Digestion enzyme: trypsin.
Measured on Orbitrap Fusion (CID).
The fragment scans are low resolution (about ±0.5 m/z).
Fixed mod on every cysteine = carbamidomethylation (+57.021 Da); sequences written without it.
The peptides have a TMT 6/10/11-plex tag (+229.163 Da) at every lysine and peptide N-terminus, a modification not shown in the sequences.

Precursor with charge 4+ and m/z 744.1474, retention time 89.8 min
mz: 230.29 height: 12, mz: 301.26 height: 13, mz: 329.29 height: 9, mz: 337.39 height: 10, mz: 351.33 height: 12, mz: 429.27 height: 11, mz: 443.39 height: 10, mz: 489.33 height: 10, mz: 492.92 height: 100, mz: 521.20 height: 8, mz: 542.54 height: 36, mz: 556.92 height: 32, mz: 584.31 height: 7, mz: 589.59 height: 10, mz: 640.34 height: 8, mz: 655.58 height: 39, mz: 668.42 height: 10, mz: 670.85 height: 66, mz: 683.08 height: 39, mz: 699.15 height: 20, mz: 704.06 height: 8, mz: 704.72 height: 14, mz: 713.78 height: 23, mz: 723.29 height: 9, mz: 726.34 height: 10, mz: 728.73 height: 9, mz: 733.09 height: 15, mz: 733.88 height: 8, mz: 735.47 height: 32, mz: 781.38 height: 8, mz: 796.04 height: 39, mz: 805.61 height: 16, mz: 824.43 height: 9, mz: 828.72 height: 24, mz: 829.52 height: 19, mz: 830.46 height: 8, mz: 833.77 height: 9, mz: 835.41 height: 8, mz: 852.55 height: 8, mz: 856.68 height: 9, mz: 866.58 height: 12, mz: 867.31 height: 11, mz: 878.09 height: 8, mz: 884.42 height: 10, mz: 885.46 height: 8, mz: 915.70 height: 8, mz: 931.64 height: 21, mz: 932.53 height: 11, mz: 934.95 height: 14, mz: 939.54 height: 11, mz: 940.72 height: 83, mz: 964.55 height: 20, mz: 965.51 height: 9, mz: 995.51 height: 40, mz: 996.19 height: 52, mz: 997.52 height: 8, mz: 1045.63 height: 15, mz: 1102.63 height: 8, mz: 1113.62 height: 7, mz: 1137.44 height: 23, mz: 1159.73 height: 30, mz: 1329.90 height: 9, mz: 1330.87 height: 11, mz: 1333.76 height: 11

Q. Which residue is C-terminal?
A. R = arginine.

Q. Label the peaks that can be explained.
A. 835.41 y7, 964.55 y8 +E, 683.08 y11++ +RED, 931.64 y16++, 995.51 y18++ +GA, 726.34 y20+++ +AD, 1137.44 y21++ +P, 351.33 b2++ +NK, 492.92 b5++ +PAD, 521.20 b6++ +G, 556.92 b7++ +A, 805.61 b12++, 670.85 b15+++ +RED, 796.04 b18+++ +EVF, 833.77 b19+++ +I, 852.55 b4-NH3, 589.59 b13+++ or y5, 965.51 y8 iso1

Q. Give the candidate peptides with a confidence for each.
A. NKPADGAPSTPDREDEVFISTLR
ID confidence: near certain

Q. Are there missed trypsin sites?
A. 1, after R13.